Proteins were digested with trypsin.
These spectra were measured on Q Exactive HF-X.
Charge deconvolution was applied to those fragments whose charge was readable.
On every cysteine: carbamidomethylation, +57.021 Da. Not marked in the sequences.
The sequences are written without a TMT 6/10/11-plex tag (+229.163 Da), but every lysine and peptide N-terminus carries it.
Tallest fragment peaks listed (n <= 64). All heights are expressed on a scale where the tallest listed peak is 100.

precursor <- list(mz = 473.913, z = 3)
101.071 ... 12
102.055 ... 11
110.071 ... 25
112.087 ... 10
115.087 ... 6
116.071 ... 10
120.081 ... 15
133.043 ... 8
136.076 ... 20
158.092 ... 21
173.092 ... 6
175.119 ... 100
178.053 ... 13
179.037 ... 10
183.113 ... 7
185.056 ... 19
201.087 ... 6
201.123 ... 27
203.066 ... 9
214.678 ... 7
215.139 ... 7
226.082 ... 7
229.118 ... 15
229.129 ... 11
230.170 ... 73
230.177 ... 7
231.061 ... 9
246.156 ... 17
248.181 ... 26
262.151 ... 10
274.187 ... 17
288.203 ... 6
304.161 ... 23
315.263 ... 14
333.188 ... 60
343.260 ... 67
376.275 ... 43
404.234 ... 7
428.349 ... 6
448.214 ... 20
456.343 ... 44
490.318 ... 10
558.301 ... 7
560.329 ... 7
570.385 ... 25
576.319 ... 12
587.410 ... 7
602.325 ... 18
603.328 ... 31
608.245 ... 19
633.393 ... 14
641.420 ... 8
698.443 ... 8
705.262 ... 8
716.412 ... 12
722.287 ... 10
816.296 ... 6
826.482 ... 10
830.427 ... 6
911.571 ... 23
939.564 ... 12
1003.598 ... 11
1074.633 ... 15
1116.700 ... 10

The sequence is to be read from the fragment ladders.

The precursor is at m/z 473.913, its charge is 3+, and its neutral mass is 1418.717 Da.

y ladder from the C-terminus, baseline water + proton = 19.018:
y1 175.119: +156.101 = R
y2 246.156: +71.037 = A
y3 333.188: +87.032 = S
y4 448.214: +115.026 = D
y5 608.245: +160.031 = C(+57.02)
y6 722.287: +114.042 = N
The last y ion falls 697.44 short of MH+, which corresponds to unidentified residues

Series: b; read from: N-terminus; start: a proton (1.007):
b2 456.343: +455.336 = perhaps L/I + L/I, after taking off the terminal +229.16
b3 570.385: +114.042 = N
b4 698.443: +128.058 = Q

Putting the steps together: (455.336 Da)NQNCDSAR. This is not a full sequence.

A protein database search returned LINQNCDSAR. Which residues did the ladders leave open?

455.336: [TMT6plex]-LI, 455.331 by calculation
Total: 1418.714 Da calculated, 1418.717 Da from the precursor.

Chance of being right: 99%
What each peak is: 101.071 = imm Q, 112.087 = imm R-NH3, 133.043 = imm C(cam), 158.092 = y1-NH3, 175.119 = y1, 229.129 = y2-NH3, 230.170 = whole tag, 246.156 = y2, 315.263 = a1, 333.188 = y3, 428.349 = a2, 448.214 = y4, 456.343 = b2, 570.385 = b3, 608.245 = y5, 698.443 = b4, 705.262 = y6-NH3, 722.287 = y6